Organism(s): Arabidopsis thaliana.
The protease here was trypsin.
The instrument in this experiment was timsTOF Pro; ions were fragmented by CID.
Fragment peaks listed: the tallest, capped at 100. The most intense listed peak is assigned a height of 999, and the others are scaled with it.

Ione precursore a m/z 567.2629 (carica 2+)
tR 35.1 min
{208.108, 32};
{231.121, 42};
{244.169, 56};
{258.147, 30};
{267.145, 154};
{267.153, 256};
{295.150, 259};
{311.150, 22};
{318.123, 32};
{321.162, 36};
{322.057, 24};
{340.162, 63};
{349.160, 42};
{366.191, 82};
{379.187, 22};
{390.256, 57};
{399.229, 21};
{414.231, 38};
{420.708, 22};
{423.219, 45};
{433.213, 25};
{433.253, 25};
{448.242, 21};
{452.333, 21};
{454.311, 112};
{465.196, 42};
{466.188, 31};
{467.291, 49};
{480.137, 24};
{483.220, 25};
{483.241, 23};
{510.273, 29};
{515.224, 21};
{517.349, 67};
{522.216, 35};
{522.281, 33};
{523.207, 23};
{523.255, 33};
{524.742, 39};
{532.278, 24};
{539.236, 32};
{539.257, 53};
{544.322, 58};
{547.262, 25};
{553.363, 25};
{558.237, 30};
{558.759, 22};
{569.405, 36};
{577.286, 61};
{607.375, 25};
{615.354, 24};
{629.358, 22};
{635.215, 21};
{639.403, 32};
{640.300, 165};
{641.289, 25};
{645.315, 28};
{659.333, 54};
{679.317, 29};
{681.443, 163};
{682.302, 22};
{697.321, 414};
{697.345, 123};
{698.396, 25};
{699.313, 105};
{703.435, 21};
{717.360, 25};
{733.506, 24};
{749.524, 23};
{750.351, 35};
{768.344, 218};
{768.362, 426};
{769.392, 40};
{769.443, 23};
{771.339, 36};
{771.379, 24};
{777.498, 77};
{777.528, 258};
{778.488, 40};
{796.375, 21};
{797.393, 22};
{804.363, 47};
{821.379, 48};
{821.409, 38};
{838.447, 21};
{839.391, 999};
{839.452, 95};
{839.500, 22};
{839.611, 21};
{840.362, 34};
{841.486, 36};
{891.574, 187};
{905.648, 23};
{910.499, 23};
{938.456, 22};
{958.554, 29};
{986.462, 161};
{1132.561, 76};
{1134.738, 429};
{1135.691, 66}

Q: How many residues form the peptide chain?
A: Number of residues: 10.

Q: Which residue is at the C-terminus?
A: Arginine, R.

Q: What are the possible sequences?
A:
1. FFAAGTGFC(cam)R [0.99]

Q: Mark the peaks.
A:
839.391,y8
697.321,y6
295.150,b2
768.344,y7
640.300,y5
986.462,y9
267.145,a2
366.191,b3
340.162,y6-H2O++
577.286,b6-H2O
821.379,y8-H2O
465.196,y3-NH3
349.160,y6++
522.216,y4-NH3
750.351,y7-H2O
318.123,y2-NH3
539.236,y4
679.317,y6-H2O
558.759,parent-NH3++

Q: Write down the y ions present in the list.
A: y4, y5, y6, y7, y8 and y9.

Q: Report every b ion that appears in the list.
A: b2 and b3.

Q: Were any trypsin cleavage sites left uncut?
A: Missed cleavages: none.